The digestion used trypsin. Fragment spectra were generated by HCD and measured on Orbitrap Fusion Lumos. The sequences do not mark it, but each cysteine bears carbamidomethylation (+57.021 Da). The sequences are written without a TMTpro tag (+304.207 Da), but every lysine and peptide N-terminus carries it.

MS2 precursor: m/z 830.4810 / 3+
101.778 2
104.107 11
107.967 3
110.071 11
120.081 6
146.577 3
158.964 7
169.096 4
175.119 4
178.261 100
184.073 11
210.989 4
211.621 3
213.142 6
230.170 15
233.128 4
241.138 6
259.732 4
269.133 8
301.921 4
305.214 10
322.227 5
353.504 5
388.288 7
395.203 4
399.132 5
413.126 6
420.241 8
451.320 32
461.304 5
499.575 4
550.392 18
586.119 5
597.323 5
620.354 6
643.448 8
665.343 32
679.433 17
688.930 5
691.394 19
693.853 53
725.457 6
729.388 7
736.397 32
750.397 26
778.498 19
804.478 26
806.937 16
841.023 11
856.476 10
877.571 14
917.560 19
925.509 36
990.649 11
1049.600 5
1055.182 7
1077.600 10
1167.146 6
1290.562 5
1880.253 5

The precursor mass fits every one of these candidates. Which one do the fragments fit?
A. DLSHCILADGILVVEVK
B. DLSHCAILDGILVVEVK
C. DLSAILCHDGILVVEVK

Selected: C, DLSAILCHDGILVVEVK. Count the b and y ions that match: 13 for A, 13 for B and 17 for C.

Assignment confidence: 99%
Ion assignments: Imm-H = 110.071, whole tag = 305.214, int. CHD = 413.126, b1 = 420.241, y1 = 451.320, y2 = 550.392, b3 = 620.354, b9++ = 665.343, y3 = 679.433, b4 = 691.394, b10++ = 693.853, b11++ = 750.397, y4 = 778.498, b5 = 804.478, b12++ = 806.937, b13++ = 856.476, y5 = 877.571, b6 = 917.560, y6 = 990.649, a7 = 1049.600, b7 = 1077.600